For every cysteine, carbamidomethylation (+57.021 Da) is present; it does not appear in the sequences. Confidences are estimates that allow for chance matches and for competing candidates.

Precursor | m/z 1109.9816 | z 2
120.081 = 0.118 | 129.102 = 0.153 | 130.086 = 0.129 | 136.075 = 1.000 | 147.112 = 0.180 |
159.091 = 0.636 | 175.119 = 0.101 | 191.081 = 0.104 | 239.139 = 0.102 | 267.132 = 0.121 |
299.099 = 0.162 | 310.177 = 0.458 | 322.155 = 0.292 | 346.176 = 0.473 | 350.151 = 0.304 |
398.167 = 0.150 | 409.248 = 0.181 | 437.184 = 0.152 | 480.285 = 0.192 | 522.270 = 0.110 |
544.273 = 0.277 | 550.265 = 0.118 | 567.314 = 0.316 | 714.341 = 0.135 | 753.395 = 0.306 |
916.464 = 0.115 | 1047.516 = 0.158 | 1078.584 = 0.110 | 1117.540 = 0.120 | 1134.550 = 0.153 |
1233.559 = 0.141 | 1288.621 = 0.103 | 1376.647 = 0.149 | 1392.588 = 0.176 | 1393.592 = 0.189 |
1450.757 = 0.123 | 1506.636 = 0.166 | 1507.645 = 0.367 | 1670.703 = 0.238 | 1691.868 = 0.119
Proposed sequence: LSYWYNCDSNYWSAVYK [near certain]
Modifications: only the fixed ones
Mass error: +0.9 ppm
Matched intensity: 66%
Species: Pisum sativum
Order not shown by the fragments: L1-W4, C7-D8, S9-N10
Peaks accounted for: 147.11 [y1], 310.18 [y2], 409.25 [y3], 480.29 [y4], 567.31 [y5], 753.40 [y6], 916.46 [y7], 1117.54 [y9], 1392.59 [y11], 1506.64 [y12], 550.27 [b4], 129.10 [y1-H2O], 130.09 [y1-NH3], 346.18 [b3-H2O], 522.27 [a4], 322.16 [internal YW-CO], 350.15 [internal YW], 437.18 [internal SYW], 136.08 [Y immonium], 159.09 [W immonium], 1393.59 [y11 isotope]

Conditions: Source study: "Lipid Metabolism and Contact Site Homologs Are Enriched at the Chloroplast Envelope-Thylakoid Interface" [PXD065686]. The sample comes from Lathyrus oleraceus. Conditions of this sample: material: chloroplast membrane fraction; extract: sucrose gradient membrane fraction, in-gel tryptic digest. Proteolysis was carried out with trypsin. Spectra were acquired on Orbitrap Eclipse.